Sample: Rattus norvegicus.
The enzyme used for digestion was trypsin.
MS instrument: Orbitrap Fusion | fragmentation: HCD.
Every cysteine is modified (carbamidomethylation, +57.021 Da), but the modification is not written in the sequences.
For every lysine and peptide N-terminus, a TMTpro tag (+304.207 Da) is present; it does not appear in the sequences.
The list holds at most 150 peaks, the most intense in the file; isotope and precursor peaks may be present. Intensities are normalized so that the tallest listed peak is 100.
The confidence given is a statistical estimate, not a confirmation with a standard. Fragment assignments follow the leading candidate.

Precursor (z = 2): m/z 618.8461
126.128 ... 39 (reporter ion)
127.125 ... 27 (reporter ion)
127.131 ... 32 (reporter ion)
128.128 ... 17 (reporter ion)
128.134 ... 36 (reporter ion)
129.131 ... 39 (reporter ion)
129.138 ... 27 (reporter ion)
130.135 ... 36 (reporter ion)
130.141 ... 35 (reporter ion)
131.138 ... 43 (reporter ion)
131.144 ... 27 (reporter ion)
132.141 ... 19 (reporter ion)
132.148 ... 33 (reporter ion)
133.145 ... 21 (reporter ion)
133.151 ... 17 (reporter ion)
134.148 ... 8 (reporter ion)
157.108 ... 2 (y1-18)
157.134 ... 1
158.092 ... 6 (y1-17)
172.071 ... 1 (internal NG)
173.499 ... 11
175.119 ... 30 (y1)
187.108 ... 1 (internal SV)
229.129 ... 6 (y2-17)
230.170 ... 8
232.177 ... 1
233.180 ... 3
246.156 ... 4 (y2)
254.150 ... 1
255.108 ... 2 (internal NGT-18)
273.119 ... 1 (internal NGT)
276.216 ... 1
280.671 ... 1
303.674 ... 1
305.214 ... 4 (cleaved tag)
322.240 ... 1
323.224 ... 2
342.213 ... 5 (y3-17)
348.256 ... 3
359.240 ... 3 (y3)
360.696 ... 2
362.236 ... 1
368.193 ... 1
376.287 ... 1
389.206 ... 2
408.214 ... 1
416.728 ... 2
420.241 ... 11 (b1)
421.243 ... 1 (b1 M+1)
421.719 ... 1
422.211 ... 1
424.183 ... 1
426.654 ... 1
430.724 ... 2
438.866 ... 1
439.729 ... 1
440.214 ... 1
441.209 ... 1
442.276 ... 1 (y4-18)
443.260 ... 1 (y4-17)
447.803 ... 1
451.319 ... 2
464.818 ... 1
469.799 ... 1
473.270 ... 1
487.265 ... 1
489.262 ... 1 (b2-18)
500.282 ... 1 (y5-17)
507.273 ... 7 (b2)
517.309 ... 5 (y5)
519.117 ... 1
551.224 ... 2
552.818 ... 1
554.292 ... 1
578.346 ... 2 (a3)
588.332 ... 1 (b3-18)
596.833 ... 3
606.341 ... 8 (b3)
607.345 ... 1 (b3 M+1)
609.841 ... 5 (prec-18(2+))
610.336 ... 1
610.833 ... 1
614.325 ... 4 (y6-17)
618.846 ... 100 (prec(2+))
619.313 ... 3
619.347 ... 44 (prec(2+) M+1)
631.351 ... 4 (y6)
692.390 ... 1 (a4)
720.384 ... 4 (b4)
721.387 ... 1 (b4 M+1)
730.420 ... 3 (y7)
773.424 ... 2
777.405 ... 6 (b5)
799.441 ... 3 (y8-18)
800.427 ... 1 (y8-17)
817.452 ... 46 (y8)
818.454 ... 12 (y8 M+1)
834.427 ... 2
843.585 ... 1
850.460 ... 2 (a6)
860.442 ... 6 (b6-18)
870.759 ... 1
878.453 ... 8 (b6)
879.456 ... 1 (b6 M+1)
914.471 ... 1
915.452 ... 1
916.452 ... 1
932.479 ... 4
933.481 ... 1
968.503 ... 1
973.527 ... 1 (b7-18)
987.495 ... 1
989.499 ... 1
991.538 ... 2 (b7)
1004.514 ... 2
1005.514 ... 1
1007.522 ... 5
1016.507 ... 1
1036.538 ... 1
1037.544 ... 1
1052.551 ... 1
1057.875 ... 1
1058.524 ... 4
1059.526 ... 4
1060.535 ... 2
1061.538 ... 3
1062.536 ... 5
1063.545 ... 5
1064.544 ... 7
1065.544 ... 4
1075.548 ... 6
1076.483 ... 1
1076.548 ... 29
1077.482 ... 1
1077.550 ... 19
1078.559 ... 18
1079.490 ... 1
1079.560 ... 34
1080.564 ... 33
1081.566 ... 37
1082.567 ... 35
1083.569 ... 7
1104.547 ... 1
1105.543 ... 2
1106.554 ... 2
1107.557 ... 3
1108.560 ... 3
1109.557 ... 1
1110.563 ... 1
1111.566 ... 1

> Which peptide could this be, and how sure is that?
DSVNGTLAR
Probability correct: 99%
Competing matches: none

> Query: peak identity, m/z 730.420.
m/z 730.420 is labelled y7, which refers to the last 7 residues (VNGTLAR), charge 1+.

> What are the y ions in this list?
y1, y2, y3, y5, y6, y7 and y8.

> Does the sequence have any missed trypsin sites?
No.